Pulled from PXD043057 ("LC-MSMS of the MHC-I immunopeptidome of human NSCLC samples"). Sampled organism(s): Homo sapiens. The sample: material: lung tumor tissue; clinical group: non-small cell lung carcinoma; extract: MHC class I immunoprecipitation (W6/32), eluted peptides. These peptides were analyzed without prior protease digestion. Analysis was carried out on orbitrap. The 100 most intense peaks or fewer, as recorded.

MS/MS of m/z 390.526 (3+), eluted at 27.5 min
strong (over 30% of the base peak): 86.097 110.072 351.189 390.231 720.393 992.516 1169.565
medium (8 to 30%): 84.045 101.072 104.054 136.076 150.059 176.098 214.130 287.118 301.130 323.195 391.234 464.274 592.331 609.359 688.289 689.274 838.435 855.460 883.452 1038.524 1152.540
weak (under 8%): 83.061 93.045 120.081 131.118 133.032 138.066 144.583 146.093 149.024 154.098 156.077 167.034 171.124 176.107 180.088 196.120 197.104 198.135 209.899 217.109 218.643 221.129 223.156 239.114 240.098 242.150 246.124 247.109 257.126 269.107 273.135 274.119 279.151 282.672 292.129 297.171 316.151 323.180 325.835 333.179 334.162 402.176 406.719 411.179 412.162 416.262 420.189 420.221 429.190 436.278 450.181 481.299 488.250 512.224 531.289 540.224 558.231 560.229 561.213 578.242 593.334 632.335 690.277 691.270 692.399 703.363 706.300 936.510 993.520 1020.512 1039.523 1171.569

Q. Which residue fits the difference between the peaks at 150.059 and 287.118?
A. gap=137.059; residue=histidine (H); residue mass=137.059

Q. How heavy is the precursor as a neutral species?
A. Computed: 1168.556 Da. Method: (m/z − 1.00728) × 3.

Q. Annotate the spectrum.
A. y1 +M 150.059, y2 +H 287.118, y3 +Y 450.181, y4 +Q 578.242, y5 +Q 706.300, b2 +GR 214.130, b3 +H 351.189, b3 2+ 176.098, b4 +I 464.274, b5 +Q 592.331, b6 +Q 720.393, b7 +Y 883.452, b8 +H 1020.512, y2-H2O 269.107, y4-H2O 560.229, y4-NH3 561.213, y5-NH3 689.274, b2-H2O 196.120, b2-NH3 197.104, b3-H2O 333.179, b3-NH3 334.162, b6-NH3 703.363, a3 323.195, a4 436.278, a6 692.399, a7 855.460, a8 992.516, parent 1169.565, internal IQ 242.150, internal QQ 257.126, internal YH-CO 273.135, internal QY 292.129, internal YH 301.130, internal QQY 420.189, internal QYH 429.190, immonium Q-NH3 84.045, immonium L/I 86.097, immonium Q 101.072, immonium M 104.054, immonium H 110.072, immonium Y 136.076, b5 isotope 593.334, y5-NH3 isotope 690.277, a8 isotope 993.520

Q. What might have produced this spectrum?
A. GRHIQQYHM - 99%

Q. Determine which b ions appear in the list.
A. b2, b3, b4, b5, b6, b7 and b8.

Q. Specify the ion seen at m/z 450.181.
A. The ion observed at m/z 450.181 is y3. It represents the last 3 residues (YHM), charge 1+.